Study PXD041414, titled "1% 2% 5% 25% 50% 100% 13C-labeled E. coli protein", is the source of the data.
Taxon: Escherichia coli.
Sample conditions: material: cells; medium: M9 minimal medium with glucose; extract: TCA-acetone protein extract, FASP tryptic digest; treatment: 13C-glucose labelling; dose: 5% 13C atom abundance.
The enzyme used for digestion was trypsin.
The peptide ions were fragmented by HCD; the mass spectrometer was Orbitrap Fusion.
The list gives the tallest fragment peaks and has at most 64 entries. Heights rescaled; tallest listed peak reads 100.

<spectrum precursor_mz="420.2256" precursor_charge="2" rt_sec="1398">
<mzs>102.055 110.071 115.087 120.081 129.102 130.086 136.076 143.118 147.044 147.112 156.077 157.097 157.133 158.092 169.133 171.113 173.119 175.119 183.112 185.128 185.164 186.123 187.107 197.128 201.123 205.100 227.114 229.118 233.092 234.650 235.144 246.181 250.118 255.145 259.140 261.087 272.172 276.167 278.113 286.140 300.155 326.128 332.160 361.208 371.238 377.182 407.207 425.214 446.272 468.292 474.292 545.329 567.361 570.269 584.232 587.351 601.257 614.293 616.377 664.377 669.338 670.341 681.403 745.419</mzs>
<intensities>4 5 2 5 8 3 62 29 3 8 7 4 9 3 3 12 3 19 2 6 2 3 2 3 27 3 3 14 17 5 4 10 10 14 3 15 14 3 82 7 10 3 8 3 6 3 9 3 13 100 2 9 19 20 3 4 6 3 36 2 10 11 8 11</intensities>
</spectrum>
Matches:
1. GLVYMTR: 0.99
Theoretical neutral mass: 838.4371 Da; Matched intensity: 23%; Precursor neutral mass: 838.437 Da; Residues whose order the peaks leave open: G1-L2
Assignments: 136.076 (imm(Y)), 143.118 (a2+), 158.092 (y1-NH3+), 171.113 (b2+), 175.119 (y1+), 259.140 (y2-NH3+), 276.167 (y2+), 407.207 (y3+), 570.269 (y4+), 669.338 (y5+)